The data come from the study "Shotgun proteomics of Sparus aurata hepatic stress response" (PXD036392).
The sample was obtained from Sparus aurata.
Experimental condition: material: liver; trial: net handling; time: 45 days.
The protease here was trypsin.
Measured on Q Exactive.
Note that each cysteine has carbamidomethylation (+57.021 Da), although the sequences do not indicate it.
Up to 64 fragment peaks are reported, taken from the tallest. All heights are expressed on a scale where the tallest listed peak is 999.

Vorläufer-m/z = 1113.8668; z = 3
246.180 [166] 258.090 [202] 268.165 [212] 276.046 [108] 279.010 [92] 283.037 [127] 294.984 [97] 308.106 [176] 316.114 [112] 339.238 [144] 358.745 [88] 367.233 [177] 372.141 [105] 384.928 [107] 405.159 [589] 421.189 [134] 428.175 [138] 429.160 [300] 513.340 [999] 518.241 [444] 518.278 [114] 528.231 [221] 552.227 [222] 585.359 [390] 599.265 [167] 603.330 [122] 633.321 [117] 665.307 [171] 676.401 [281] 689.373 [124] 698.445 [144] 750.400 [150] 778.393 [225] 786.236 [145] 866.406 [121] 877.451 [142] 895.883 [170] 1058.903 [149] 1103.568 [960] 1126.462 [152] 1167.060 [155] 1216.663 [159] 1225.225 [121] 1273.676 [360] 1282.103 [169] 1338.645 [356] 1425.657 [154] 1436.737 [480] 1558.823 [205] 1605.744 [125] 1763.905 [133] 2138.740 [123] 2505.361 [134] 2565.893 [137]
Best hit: FPCFLLTEGEESNEHIYGLPSNEYPGLVK - highly likely
Chemical formula: C152H223N35O48S; Calculated mass: 3338.5805 Da; Error: -0.6 ppm; Intensity explained: 56%; Bonds covered: 12 of 28; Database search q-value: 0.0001; Protein's organism: Sparus aurata; Stretches of unproven order: F1-C3, T7-H15, P20-E23, P25-L27, V28-K29
Peak labels: 246.180 y2; 258.090 PC internal; 268.165 GLP internal; 308.106 CF internal; 316.114 EGE internal; 367.233 PGLV internal; 405.159 b3; 421.189 CFL internal; 428.175 PSNE internal; 513.340 y5; 518.241 PCFL internal; 552.227 b4; 665.307 b5; 676.401 y6; 750.400 a6; 778.393 b6; 895.883 b15(2+); 1103.568 y10; 1216.663 y11; 1273.676 y12; 1436.737 y13